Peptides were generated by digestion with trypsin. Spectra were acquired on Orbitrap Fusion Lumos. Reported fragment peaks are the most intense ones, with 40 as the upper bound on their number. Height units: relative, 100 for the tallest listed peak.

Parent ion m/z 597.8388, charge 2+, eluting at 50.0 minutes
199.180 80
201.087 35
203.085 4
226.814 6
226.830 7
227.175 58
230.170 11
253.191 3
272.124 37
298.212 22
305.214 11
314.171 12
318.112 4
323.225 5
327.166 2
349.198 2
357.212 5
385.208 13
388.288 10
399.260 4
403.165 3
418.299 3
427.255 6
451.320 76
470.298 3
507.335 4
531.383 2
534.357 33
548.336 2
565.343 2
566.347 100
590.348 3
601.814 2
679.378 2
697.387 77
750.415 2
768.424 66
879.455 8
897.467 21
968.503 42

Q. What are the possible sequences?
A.
1) LIAEAMDK(+304.21), confident, 99%

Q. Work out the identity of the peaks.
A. y1 at 451.32 | y2 at 566.35 | y3 at 697.39 | y4 at 768.42 | y5 at 897.47 | y6 at 968.50 | b2 at 227.18 | b3 at 298.21 | b4 at 427.26 | y2-H2O at 548.34 | y3-H2O at 679.38 | y4-H2O at 750.42 | y5-H2O at 879.46 | a2 at 199.18 | a4 at 399.26 | int AE at 201.09 | int AM at 203.09 | int AEA at 272.12 | int IAE at 314.17 | int AMD at 318.11 | int IAEA at 385.21 | int AEAM at 403.17 | intact tag at 305.21

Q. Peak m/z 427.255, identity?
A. Ion: b4. m/z: 427.255. Corresponds to the first 4 residues (LIAE), charge 1+.